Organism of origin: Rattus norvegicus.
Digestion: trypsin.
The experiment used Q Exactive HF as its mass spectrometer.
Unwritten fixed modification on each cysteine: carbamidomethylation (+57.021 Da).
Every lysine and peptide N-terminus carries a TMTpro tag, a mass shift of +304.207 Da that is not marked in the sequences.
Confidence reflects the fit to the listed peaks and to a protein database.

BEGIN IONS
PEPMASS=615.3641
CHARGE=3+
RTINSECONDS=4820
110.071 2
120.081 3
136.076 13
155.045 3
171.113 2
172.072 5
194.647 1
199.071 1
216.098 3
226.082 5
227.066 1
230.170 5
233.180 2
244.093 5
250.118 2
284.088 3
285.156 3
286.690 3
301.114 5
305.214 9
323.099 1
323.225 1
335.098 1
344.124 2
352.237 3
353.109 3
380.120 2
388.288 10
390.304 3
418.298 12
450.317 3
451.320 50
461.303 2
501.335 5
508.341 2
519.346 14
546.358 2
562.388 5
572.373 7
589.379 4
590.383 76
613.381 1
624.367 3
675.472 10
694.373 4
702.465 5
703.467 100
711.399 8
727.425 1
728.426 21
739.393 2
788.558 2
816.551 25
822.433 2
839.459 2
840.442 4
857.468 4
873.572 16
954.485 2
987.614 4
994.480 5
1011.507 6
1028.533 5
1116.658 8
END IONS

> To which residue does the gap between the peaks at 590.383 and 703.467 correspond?
For a gap of 113.084, the match is leucine or isoleucine (L/I), with residue mass 113.084.

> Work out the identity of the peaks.
m/z 703.467: b4
m/z 590.383: b3
m/z 451.320: y1
m/z 816.551: b5
m/z 728.426: y3
m/z 873.572: b6
m/z 519.346: b2
m/z 136.076: imm. Y
m/z 418.298: b1
m/z 675.472: a4
m/z 305.214: whole tag
m/z 1116.658: b8
m/z 711.399: y3-NH3
m/z 572.373: b3-H2O
m/z 1011.507: y6-NH3
m/z 226.082: internal NE-H2O
m/z 172.072: internal GN
m/z 244.093: internal NE
m/z 562.388: a3
m/z 501.335: b2-H2O
m/z 1028.533: y6
m/z 301.114: internal GNE
m/z 857.468: y4
m/z 987.614: b7
m/z 840.442: y4-NH3
m/z 390.304: a1
m/z 285.156: internal LGN
m/z 216.098: internal NE-CO
m/z 839.459: y4-H2O
m/z 954.485: y5-NH3
m/z 788.558: a5
m/z 171.113: internal LG

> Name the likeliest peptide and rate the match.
{"LTALLGNENYK": "99%"}

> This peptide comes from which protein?
Kinesin-associated protein 3 (Kifap3, A0A0G2K0P1), residues 435 to 445 (shared; other genes: 1).